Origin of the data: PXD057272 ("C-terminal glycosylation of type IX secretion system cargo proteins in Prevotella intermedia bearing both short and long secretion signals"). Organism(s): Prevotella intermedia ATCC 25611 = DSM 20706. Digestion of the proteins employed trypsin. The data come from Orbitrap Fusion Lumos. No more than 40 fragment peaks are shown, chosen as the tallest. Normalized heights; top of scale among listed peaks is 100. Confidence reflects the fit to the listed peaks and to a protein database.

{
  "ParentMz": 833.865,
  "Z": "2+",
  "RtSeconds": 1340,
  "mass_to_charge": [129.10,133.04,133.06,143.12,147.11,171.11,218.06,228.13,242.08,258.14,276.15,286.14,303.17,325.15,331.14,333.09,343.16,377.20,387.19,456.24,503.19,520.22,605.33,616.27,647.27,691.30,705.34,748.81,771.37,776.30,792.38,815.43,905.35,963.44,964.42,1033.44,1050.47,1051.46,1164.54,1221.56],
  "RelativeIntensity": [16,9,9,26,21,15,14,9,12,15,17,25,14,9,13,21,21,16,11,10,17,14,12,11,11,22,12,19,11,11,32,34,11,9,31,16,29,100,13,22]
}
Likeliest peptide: GLDC[Carbamidomethyl]GISGN[Deamidated]SGKDEEK [0.95]
Elemental formula: C65H107N19O30S
Calculated monoisotopic mass: 1665.7152 Da
Stretches of unproven order: G1-L2, G8-N9, G11-K12, D13-E14
Fragment matches: {"129.10": "y1-H2O", "133.04": "Imm-C(cam)", "143.12": "a2", "147.11": "y1", "171.11": "b2", "218.06": "int C[Carbamidomethyl]G", "258.14": "a3", "276.15": "y2", "286.14": "b3", "331.14": "int C[Carbamidomethyl]GI", "333.09": "int DC[Carbamidomethyl]G", "387.19": "y3-H2O", "503.19": "b5", "520.22": "y4", "616.27": "b6", "691.30": "y13^2+", "705.34": "y6", "748.81": "y14^2+", "792.38": "y7", "964.42": "y9", "1033.44": "y10-H2O", "1051.46": "y10", "1164.54": "y11", "1221.56": "y12"}